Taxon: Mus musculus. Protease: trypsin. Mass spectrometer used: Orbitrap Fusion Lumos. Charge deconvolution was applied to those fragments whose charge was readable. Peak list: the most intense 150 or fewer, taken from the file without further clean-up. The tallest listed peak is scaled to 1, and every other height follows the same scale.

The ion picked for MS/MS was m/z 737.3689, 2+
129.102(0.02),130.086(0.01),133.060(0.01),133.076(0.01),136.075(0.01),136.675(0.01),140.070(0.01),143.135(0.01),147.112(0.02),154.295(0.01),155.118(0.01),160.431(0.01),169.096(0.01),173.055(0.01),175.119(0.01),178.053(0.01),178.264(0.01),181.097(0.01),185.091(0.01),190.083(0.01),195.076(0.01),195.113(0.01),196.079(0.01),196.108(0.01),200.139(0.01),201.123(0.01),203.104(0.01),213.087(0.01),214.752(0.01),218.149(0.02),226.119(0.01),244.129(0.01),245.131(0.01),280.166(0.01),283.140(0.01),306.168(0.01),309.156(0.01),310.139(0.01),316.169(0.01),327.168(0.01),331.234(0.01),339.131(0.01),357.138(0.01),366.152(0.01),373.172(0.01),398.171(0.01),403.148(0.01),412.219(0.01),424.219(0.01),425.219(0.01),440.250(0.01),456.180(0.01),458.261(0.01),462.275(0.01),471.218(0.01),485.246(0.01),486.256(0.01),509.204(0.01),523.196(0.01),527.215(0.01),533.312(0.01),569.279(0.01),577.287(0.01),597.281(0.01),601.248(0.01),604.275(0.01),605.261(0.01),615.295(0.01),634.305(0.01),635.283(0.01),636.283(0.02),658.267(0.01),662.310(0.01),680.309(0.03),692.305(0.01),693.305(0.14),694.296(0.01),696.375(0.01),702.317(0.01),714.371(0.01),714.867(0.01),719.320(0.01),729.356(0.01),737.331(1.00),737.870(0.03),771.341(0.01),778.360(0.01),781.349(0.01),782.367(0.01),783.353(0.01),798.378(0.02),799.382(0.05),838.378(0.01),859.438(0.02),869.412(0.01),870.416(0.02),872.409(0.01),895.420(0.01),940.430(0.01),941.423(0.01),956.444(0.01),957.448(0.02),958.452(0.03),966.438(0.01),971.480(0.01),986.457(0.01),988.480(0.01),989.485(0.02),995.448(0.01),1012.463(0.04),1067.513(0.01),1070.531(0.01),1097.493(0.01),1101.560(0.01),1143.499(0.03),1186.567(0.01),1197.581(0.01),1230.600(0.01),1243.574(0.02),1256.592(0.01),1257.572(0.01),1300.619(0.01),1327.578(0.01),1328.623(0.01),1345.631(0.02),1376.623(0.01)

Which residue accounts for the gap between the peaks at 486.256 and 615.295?
The match is glutamate (E): gap 129.039, residue mass 129.043.

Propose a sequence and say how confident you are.
KS[Formyl]EIEYYAMLAK
Confidence: 0.90

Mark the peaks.
  129.10 y1-H2O
  130.09 y1-NH3
  136.08 Y immonium
  147.11 y1
  200.14 y2-H2O
  201.12 y2-NH3
  218.15 y2
  226.12 b2-H2O
  244.13 b2
  245.13 b2 isotope
  316.17 int. AML
  331.23 y3
  373.17 b3
  398.17 int. YYA
  458.26 a4
  462.28 y4
  471.22 b7++
  486.26 b4
  527.22 int. EYYA
  533.31 y5
  597.28 b5-H2O
  615.30 b5
  696.38 y6
  778.36 b6
  859.44 y7
  941.42 b7
  988.48 y8
  989.49 y8 isotope
  1012.46 b8
  1101.56 y9
  1143.50 b9
  1230.60 y10
  1256.59 b10
  1345.63 y11

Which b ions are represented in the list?
b2, b3, b4, b5, b6, b7, b8, b9 and b10.

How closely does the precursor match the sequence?
The error is +0.8 ppm relative to the theoretical m/z of 737.3683.